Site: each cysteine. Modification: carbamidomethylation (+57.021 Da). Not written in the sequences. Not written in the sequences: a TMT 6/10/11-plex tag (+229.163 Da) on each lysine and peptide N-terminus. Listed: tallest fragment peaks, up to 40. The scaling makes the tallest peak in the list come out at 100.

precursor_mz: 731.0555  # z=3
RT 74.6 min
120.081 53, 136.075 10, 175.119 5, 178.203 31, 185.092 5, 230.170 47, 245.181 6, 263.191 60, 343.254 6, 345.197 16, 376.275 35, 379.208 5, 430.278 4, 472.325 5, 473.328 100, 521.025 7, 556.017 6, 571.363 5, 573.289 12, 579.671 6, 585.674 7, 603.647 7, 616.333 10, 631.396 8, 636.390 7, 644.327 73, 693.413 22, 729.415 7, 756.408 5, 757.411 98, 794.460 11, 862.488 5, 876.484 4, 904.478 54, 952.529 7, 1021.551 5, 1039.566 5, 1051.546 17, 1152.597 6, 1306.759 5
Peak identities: 376.275 is y1, 473.328 is y2, 636.390 is y3, 693.413 is y4, 794.460 is y5, 952.529 is y7, 1039.566 is y8, 345.197 is b1, 573.289 is b3, 644.327 is b4, 757.411 is b5, 904.478 is b6, 1051.546 is b7, 1152.597 is b8, 1021.551 is y8-H2O, 616.333 is a4, 729.415 is a5, 876.484 is a6, 120.081 is F immonium, 136.075 is Y immonium, 230.170 is intact tag
Candidate peptides:
1) DPMAIFFTSGTTGYPK (secure, 99%)
Modified residues: only the fixed ones
Formula: C96[13C]8H157N19[15N]2O28S
Calculated mass: 2190.1437 Da
Error: +0.5 ppm
Share of listed intensity explained: 76%
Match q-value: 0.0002
Species: Mus musculus

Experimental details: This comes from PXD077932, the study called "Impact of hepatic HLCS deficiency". The specimen is from Mus musculus. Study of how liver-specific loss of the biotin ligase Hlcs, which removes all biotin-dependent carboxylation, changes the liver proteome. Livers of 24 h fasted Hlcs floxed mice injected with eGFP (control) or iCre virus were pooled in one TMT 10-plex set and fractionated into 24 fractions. Sample conditions: run type: fraction series; material: liver; genotype: Hlcs floxed; time: 24 h fasted; tmt mix: eGFP-injected control and iCre-injected Hlcs liver knockout; fraction: 24. Proteins were digested with trypsin. Data were collected with HCD fragmentation on Orbitrap Fusion Lumos.